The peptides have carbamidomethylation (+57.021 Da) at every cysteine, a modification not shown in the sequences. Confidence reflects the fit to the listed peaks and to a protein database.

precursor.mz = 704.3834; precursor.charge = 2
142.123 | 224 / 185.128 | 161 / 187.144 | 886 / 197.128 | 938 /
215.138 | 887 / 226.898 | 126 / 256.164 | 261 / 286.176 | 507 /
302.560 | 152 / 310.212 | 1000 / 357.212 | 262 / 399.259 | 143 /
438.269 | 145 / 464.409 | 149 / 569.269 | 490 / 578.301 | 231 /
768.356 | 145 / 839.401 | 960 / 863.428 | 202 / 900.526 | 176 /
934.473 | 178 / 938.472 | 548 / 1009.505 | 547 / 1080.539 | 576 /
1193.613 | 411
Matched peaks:
mz,ion
569.269,y6
768.356,y8
839.401,y9
938.472,y10
1009.505,y11
1080.539,y12
1193.613,y13
215.138,b2
399.259,b4
197.128,b2-H2O
310.212,b3-H2O
187.144,a2
185.128,int(LA)
256.164,int(LAA)
286.176,int(TLA)
357.212,int(TLAA)
Likeliest peptide: ITLAAVAQAHGLDAG
How sure: 99%
Other contenders: none close
Error: +0.3 ppm; Explained intensity: 85%; Bond coverage: 7 of 14; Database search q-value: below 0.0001

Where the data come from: Organism of origin: Microbacterium sp. Experimental condition: strain: Viu2A. Proteolytic enzyme: trypsin. Instrument | Q Exactive HF.